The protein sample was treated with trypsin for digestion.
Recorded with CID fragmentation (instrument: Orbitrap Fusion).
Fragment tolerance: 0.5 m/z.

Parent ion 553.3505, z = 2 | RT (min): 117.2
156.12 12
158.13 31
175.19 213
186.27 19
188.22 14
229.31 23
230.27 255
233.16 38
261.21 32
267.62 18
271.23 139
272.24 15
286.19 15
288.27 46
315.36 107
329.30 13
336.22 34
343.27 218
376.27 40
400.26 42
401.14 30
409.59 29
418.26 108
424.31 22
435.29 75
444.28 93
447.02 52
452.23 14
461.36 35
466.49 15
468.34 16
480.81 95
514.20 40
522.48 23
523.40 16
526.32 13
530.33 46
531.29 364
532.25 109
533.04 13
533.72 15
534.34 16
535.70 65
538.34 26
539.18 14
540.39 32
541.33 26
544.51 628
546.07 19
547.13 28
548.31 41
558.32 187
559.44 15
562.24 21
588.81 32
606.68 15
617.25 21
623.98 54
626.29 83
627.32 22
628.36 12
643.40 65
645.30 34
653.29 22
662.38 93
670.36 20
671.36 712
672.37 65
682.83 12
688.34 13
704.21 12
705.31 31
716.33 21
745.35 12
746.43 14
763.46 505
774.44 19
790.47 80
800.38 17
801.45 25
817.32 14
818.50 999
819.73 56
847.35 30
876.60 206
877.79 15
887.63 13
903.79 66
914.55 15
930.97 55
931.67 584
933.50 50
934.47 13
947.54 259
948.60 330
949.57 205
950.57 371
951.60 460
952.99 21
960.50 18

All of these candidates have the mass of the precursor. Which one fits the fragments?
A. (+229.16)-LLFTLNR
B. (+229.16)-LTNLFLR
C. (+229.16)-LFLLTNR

Answer B: (+229.16)-LTNLFLR.

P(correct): 99%
Marked peaks: 158.13 y1-NH3, 175.19 y1, 271.23 y2-NH3, 288.27 y2, 315.36 a1, 343.27 b1, 418.26 y3-NH3, 435.29 y3, 444.28 b2, 531.29 y4-NH3, 532.25 y4-NH3 isotope, 540.39 b3-H2O, 544.51 p-H2O++, 548.31 y4, 558.32 b3, 559.44 b3 isotope, 643.40 a4, 645.30 y5-NH3, 662.38 y5, 671.36 b4, 672.37 b4 isotope, 763.46 y6, 790.47 a5, 801.45 b5-NH3, 818.50 b5, 931.67 b6